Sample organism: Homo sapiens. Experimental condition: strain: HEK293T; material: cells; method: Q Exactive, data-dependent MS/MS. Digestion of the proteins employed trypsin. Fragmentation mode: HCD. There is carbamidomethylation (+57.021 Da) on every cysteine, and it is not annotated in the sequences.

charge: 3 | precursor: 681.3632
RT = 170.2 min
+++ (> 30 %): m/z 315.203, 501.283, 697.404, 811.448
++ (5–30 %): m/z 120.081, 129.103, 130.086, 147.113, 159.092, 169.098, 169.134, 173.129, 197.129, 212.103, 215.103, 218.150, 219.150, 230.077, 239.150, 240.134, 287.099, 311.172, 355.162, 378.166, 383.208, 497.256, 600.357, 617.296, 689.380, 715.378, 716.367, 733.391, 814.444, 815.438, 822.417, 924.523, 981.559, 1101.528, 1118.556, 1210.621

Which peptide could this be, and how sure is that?
QKTEFVVDNGLNPVWPAK
Est. probability: 99%
Not ruled out: none in contention

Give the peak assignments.
120.081 is F immonium | 129.103 is y1-H2O | 130.086 is y1-NH3 | 147.113 is y1 | 159.092 is W immonium | 169.098 is int. PA | 169.134 is int. PV-CO | 197.129 is int. PV | 212.103 is int. NP | 215.103 is int. VD | 218.150 is y2 | 230.077 is int. DN | 239.150 is b2-H2O | 240.134 is b2-NH3 | 287.099 is int. DNG | 311.172 is int. NPV | 315.203 is y3 | 378.166 is int. TEF | 383.208 is int. PVW | 497.256 is int. NPVW | 501.283 is y4 | 600.357 is y5 | 617.296 is b5-NH3 | 697.404 is y6 | 715.378 is b6-H2O | 716.367 is b6-NH3 | 733.391 is b6 | 811.448 is y7 | 814.444 is b7-H2O | 815.438 is b7-NH3 | 924.523 is y8 | 981.559 is y9 | 1101.528 is b10-NH3 | 1118.556 is b10 | 1210.621 is y11